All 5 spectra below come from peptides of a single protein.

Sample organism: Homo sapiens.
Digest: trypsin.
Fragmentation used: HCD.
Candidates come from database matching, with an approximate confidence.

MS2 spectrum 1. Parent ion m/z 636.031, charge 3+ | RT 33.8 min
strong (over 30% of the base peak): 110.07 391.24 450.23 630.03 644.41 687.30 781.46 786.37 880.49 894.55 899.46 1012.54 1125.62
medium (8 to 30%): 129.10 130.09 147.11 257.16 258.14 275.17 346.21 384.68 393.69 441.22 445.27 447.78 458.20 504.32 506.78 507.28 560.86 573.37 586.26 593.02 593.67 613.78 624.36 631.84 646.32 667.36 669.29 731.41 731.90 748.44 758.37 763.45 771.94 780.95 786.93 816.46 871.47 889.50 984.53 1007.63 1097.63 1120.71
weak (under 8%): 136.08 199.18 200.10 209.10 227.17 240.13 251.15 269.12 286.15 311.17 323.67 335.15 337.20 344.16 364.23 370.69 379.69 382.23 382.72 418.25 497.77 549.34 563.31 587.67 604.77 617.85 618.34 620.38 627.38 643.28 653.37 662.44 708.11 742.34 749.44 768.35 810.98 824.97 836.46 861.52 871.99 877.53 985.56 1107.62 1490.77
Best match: ERGDQTVLILHAKVAQK (0.99)
Ions assigned: {"y(1)": 147.11, "y(2)": 275.17, "y(3)": 346.21, "y(4)": 445.27, "y(5)": 573.37, "y(6)": 644.41, "y(7)": 781.46, "y(7) 2+": 391.24, "y(8)": 894.55, "y(8) 2+": 447.78, "y(9)": 1007.63, "y(9) 2+": 504.32, "y(10)": 1120.71, "y(10) 2+": 560.86, "y(15) 2+": 810.98, "y(16) 3+": 593.02, "b(2)": 286.15, "b(4)": 458.20, "b(5)": 586.26, "b(6)": 687.30, "b(6) 2+": 344.16, "b(7)": 786.37, "b(7) 2+": 393.69, "b(8)": 899.46, "b(8) 2+": 450.23, "b(9)": 1012.54, "b(9) 2+": 506.78, "b(10)": 1125.62, "b(10) 2+": 563.31, "b(11) 2+": 631.84, "b(12) 2+": 667.36, "b(13) 2+": 731.41, "b(14) 2+": 780.95, "b(15) 2+": 816.46, "b(16) 2+": 880.49, "y(1)-H2O": 129.10, "y(1)-NH3": 130.09, "y(2)-H2O": 257.16, "y(2)-NH3": 258.14, "y(6)-NH3": 627.38, "y(7)-NH3 2+": 382.72, "y(8)-NH3": 877.53, "b(2)-NH3": 269.12, "b(6)-H2O": 669.29, "b(6)-H2O 2+": 335.15, "b(7)-H2O 2+": 384.68, "b(8)-H2O 2+": 441.22, "b(9)-H2O 2+": 497.77, "b(10)-H2O": 1107.62, "b(14)-H2O 2+": 771.94, "a(8)": 871.47, "a(10)": 1097.63, "parent-H2O 3+": 630.03, "LI-CO internal": 199.18, "AQ internal": 200.10, "HA internal": 209.10, "LI internal": 227.17, "LH internal": 251.15, "HAK internal": 337.20, "ILH internal": 364.23, "imm. H": 110.07}

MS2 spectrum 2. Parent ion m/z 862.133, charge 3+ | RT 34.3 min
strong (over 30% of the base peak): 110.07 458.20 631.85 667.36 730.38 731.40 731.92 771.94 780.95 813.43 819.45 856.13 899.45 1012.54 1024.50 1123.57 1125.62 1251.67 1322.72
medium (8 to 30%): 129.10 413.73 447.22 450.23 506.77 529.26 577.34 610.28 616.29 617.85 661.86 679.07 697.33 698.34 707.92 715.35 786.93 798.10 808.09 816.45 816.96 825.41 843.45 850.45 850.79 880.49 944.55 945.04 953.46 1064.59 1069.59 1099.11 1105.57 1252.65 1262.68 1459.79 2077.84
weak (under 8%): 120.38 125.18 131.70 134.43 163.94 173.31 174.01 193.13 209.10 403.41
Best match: ERGDQTVLILHAKVAQKSYGNEK (0.99)
Ions assigned: {"y(4)": 447.22, "y(5)": 610.28, "y(6)": 697.33, "y(7)": 825.41, "y(8)": 953.46, "y(9)": 1024.50, "y(10)": 1123.57, "y(11)": 1251.67, "y(12)": 1322.72, "y(12) 2+": 661.86, "y(13)": 1459.79, "y(13) 2+": 730.38, "y(14) 2+": 786.93, "b(4)": 458.20, "b(8)": 899.45, "b(8) 2+": 450.23, "b(9)": 1012.54, "b(9) 2+": 506.77, "b(10)": 1125.62, "b(11)": 1262.68, "b(11) 2+": 631.85, "b(12) 2+": 667.36, "b(13) 2+": 731.40, "b(14) 2+": 780.95, "b(15) 2+": 816.45, "b(16) 2+": 880.49, "b(17) 2+": 944.55, "b(19) 2+": 1069.59, "y(1)-H2O": 129.10, "y(10)-H2O": 1105.57, "b(14)-H2O 2+": 771.94, "parent-H2O 3+": 856.13, "HA internal": 209.10, "imm. H": 110.07, "b(15) 2+ 13C": 816.96}

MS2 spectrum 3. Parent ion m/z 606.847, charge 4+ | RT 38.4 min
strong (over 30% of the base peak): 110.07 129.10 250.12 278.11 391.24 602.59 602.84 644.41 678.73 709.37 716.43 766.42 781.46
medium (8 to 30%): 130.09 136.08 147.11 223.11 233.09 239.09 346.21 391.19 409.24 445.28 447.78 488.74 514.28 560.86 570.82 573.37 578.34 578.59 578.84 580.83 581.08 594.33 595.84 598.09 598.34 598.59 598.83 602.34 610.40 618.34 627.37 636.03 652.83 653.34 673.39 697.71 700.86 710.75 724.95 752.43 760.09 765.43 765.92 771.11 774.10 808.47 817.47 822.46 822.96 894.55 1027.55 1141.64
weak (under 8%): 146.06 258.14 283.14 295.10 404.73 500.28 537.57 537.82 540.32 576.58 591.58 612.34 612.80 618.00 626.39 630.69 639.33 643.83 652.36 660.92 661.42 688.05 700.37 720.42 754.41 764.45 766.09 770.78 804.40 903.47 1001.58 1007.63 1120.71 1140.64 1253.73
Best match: NYLKERGDQTVLILHAKVAQK (0.99)
Ions assigned: {"y(1)": 147.11, "y(3)": 346.21, "y(4)": 445.28, "y(5)": 573.37, "y(6)": 644.41, "y(7)": 781.46, "y(7) 2+": 391.24, "y(8)": 894.55, "y(8) 2+": 447.78, "y(9)": 1007.63, "y(10)": 1120.71, "y(10) 2+": 560.86, "y(11) 2+": 610.40, "y(12) 2+": 660.92, "y(13) 2+": 724.95, "y(17) 3+": 636.03, "y(18) 3+": 678.73, "y(19) 3+": 716.43, "y(19) 4+": 537.57, "y(20) 3+": 770.78, "y(20) 4+": 578.34, "b(2)": 278.11, "b(3)": 391.19, "b(8) 2+": 488.74, "b(11) 2+": 652.83, "b(12) 2+": 709.37, "b(13) 2+": 765.92, "b(14) 2+": 822.46, "b(15) 3+": 594.33, "b(16) 3+": 618.00, "b(20) 3+": 760.09, "y(1)-H2O": 129.10, "y(1)-NH3": 130.09, "y(2)-NH3": 258.14, "y(7)-NH3": 764.45, "b(11)-H2O 2+": 643.83, "b(12)-H2O 2+": 700.37, "b(12)-NH3 2+": 700.86, "a(2)": 250.12, "parent-H2O 4+": 602.34, "parent-NH3 4+": 602.59, "imm. H": 110.07, "imm. Y": 136.08, "y(19) 4+ 13C": 537.82, "y(20) 4+ 13C": 578.59, "y(20) 4+ 13C2": 578.84, "parent-NH3 4+ 13C": 602.84, "b(16) 3+ 13C": 618.34, "y(12) 2+ 13C": 661.42, "b(13) 2+ 13C": 766.42, "y(20) 3+ 13C": 771.11, "b(14) 2+ 13C": 822.96}

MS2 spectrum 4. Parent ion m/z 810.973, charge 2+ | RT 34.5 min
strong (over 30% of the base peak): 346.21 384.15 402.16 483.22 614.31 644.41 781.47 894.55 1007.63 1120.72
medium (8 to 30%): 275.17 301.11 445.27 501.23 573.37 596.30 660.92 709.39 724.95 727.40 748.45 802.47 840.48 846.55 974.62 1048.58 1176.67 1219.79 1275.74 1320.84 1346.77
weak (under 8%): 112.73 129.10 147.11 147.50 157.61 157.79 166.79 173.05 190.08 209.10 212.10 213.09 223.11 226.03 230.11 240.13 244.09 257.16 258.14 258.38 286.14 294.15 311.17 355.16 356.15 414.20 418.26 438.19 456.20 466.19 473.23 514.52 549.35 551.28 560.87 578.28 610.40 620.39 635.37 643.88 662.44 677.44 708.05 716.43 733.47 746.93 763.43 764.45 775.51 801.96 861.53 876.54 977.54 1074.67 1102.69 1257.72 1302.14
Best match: GDQTVLILHAKVAQK (0.99)
Ions assigned: {"y(1)": 147.11, "y(2)": 275.17, "y(3)": 346.21, "y(4)": 445.27, "y(5)": 573.37, "y(6)": 644.41, "y(7)": 781.47, "y(8)": 894.55, "y(9)": 1007.63, "y(10)": 1120.72, "y(10) 2+": 560.87, "y(11)": 1219.79, "y(11) 2+": 610.40, "y(12)": 1320.84, "y(12) 2+": 660.92, "y(13) 2+": 724.95, "b(2)": 173.05, "b(3)": 301.11, "b(4)": 402.16, "b(5)": 501.23, "b(6)": 614.31, "b(7)": 727.40, "b(8)": 840.48, "b(9)": 977.54, "b(10)": 1048.58, "b(11)": 1176.67, "b(12)": 1275.74, "b(13)": 1346.77, "y(1)-H2O": 129.10, "y(2)-H2O": 257.16, "y(2)-NH3": 258.14, "y(7)-NH3": 764.45, "y(13)-NH3 2+": 716.43, "b(4)-H2O": 384.15, "b(5)-H2O": 483.22, "b(6)-H2O": 596.30, "b(7)-H2O": 709.39, "b(12)-H2O": 1257.72, "a(5)": 473.23, "parent-H2O 2+": 801.96, "parent-NH3 2+": 802.47, "HA internal": 209.10, "QT-H2O internal": 212.10, "QT internal": 230.11, "DQ internal": 244.09}

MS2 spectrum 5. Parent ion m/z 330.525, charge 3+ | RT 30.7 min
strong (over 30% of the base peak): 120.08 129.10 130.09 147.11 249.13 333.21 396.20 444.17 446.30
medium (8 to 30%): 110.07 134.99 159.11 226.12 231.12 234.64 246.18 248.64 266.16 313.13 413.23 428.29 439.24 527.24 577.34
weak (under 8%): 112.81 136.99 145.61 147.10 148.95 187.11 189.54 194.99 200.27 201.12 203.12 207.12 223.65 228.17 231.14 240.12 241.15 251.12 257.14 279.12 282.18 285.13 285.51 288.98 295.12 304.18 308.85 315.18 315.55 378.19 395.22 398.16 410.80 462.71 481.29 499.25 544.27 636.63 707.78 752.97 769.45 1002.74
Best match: KHFMLSVK (0.99)
Ions assigned: {"y(1)": 147.11, "y(2)": 246.18, "y(3)": 333.21, "y(4)": 446.30, "y(4) 2+": 223.65, "y(5)": 577.34, "b(2)": 266.16, "b(3)": 413.23, "b(3) 2+": 207.12, "b(4)": 544.27, "y(1)-H2O": 129.10, "y(1)-NH3": 130.09, "y(2)-H2O": 228.17, "y(4)-H2O": 428.29, "b(2)-NH3": 249.13, "b(3)-H2O": 395.22, "b(3)-NH3": 396.20, "b(4)-NH3": 527.24, "SV-CO internal": 159.11, "SV internal": 187.11, "LS internal": 201.12, "FM-CO internal": 251.12, "HF-CO internal": 257.14, "FM internal": 279.12, "HF internal": 285.13, "imm. H": 110.07, "imm. F": 120.08}

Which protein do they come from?
Recombining binding protein suppressor of hairless (RBPJ, Q06330).

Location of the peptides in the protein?
NYLKERGDQTVLILHAKVAQK (38-58), ERGDQTVLILHAKVAQK (42-58), ERGDQTVLILHAKVAQKSYGNEK (42-64), GDQTVLILHAKVAQK (44-58), KHFMLSVK (137-144).

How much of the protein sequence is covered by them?
35 of 500 residues; coverage 7%.